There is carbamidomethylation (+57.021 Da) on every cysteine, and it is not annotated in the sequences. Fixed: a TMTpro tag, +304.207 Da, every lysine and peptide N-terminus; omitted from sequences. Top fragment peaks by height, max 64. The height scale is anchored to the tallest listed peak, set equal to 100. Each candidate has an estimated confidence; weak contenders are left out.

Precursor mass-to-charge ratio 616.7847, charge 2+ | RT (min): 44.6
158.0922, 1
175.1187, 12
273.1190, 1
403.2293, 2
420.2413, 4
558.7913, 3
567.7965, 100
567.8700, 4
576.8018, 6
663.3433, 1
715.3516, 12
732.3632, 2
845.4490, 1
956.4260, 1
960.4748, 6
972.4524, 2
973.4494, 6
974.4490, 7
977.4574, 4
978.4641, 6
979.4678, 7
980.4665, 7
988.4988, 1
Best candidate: DGWS[Phospho]LDR, very strong, 99%
Modified residues: phosphorylation on S4 | Elemental formula: C44[13C]7H79N12[15N]2O19P | Bond coverage: 4 of 6 | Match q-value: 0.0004 | Measured neutral mass: 1231.555 Da
Explained peaks: 175.1187 [y1], 403.2293 [y3], 420.2413 [b1], 663.3433 [b3], 158.0922 [y1-NH3], 273.1190 [y2-NH3], 715.3516 [y6-H3PO4], 732.3632 [b4-H3PO4], 845.4490 [b5-H3PO4], 960.4748 [b6-H3PO4], 567.7965 [p-H3PO4²⁺]

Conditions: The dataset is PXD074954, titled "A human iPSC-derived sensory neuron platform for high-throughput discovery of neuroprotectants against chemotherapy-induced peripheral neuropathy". Sample source (organism): Homo sapiens. Sample details: run type: fraction series; extract: Fe-NTA phosphopeptide enrichment; fraction: 21. The proteins underwent trypsin digestion. Fragmentation by HCD; spectra measured on Orbitrap Ascend.